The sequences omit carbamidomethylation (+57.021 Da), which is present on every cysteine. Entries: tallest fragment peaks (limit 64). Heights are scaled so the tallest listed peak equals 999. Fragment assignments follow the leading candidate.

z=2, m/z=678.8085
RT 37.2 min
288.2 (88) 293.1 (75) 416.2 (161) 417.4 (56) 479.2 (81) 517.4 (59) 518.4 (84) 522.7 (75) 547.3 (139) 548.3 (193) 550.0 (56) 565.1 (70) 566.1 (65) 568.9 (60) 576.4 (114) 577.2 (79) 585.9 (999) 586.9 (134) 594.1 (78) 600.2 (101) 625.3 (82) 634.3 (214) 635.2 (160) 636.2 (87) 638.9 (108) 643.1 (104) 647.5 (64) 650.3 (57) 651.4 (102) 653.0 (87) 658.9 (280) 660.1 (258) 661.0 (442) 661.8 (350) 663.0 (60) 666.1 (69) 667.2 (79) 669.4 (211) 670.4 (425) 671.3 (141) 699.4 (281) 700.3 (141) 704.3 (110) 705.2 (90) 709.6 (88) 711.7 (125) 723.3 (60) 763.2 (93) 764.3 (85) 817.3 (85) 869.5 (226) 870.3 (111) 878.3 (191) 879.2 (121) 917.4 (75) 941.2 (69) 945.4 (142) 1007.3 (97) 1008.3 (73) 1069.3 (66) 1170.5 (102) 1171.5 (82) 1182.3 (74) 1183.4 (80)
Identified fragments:
288.2,y2
416.2,y3
417.4,y3 iso1
479.2,b4
547.3,y4
585.9,y9++
594.1,b5
634.3,y5
723.3,b6
763.2,y6
878.3,y7
879.2,y7 iso1
941.2,b8
1007.3,y8
1008.3,y8 iso1
1069.3,b9
1170.5,y9
1171.5,y9 iso1
1182.3,b10
Candidate peptides:
#1 SVYEDESMQIR	99%
Molecular formula: C56H89N15O22S; Calculated mass: 1355.6027 Da; Matched intensity: 32%; Bonds covered: 9 of 10; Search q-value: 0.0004; Neutral mass: 1355.602 Da; Order not shown by the fragments: S1-V2

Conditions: Digested with trypsin. Fragment ions were generated by CID. Low-resolution MS/MS; allow 0.5 m/z on fragment masses.